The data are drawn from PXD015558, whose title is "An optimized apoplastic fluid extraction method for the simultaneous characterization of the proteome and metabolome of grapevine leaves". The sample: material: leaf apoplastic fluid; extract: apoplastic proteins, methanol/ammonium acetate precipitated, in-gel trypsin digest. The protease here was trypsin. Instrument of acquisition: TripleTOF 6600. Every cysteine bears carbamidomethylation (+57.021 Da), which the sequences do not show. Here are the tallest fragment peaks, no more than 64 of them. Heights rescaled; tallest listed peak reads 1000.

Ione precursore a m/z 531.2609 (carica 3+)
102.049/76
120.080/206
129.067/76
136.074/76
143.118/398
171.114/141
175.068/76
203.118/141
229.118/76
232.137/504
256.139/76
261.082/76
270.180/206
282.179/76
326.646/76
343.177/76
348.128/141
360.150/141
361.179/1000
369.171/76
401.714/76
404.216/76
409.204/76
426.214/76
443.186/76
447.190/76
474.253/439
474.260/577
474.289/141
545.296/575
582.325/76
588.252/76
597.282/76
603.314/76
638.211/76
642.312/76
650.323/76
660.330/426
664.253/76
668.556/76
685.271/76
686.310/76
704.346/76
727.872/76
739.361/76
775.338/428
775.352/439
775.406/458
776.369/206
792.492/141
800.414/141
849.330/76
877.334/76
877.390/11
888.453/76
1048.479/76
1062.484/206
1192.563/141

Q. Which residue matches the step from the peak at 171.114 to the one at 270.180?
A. It works out to 99.066, which fits valine (V) (residue mass 99.068).

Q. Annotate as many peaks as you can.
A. a2 at 143.12, b2 at 171.11, internal-SS at 175.07, y4-NH3(2+) at 229.12, y2 at 232.14, b3 at 270.18, y3-H2O at 343.18, internal-VME at 360.15, y3 at 361.18, internal-VMES at 447.19, y4 at 474.26, y5 at 545.30, y6-H2O at 642.31, y6 at 660.33, b7-H2O at 686.31, b7 at 704.35, y7 at 775.35, y8 at 888.45, y10 at 1062.48

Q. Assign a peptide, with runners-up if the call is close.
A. AVVMESSIDDAIEGR, firm

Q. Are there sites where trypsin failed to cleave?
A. No site was missed.